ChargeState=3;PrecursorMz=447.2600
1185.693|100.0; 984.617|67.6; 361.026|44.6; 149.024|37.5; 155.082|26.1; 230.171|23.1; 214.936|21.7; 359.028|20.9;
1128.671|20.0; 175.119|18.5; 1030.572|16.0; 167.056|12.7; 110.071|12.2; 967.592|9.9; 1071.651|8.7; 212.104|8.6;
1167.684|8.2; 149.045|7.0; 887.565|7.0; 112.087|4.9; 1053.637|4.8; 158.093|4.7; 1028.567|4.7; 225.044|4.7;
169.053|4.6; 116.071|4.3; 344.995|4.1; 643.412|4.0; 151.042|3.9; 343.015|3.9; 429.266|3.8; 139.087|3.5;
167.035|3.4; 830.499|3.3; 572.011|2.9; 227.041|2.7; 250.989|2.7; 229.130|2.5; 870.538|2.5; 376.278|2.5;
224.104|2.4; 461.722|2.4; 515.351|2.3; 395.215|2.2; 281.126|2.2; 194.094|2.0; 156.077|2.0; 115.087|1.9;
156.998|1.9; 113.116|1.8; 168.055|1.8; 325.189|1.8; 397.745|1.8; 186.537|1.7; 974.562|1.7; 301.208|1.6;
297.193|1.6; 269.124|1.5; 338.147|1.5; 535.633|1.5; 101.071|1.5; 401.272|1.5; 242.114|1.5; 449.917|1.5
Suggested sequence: GPGGSPGGLQK(tmt)R - 99%
Error: +0.8 ppm | Intensity explained: 56% | Cleavages seen: 6 of 11 | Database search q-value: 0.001 | Protein match: Protein phosphatase 1 regulatory subunit 14A (PPP1R14A, Q96A00) | Measured neutral mass: 1338.758 Da | Stretches of unproven order: G1-P2, G7-K11
Assigned peaks: 101.07 [immonium Q] | 112.09 [immonium R-NH3] | 155.08 [b2] | 158.09 [y1-NH3] | 175.12 [y1] | 194.09 [b3-H2O] | 212.10 [b3] | 224.10 [internal-GSP-H2O] | 230.17 [cleaved tag] | 242.11 [internal-GSP] | 269.12 [b4] | 325.19 [internal-PGGL] | 338.15 [b5-H2O] | 515.35 [y2-NH3] | 643.41 [y3-NH3] | 870.54 [y6-NH3] | 887.57 [y6] | 967.59 [y7-NH3] | 984.62 [y7] | 1053.64 [y8-H2O] | 1071.65 [y8] | 1128.67 [y9] | 1167.68 [y10-H2O] | 1185.69 [y10]

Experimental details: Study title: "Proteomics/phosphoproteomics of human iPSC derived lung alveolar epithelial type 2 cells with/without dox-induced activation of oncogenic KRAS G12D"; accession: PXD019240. The biological material was derived from Homo sapiens. Experimental condition: strain: iPSC line with NKX2-1 GFP and SFTPC tdTomato reporters; material: iPSC-derived alveolar epithelial type 2 cells; genotype: doxycycline-inducible KRAS G12D in AAVS1; extract: whole proteome; tmt mix: doxycycline vs vehicle. The peptides come from proteins digested with trypsin. These spectra were measured on Q Exactive HF-X. Multiply charged fragments may be listed at their singly charged m/z, since the data were charge-deconvoluted.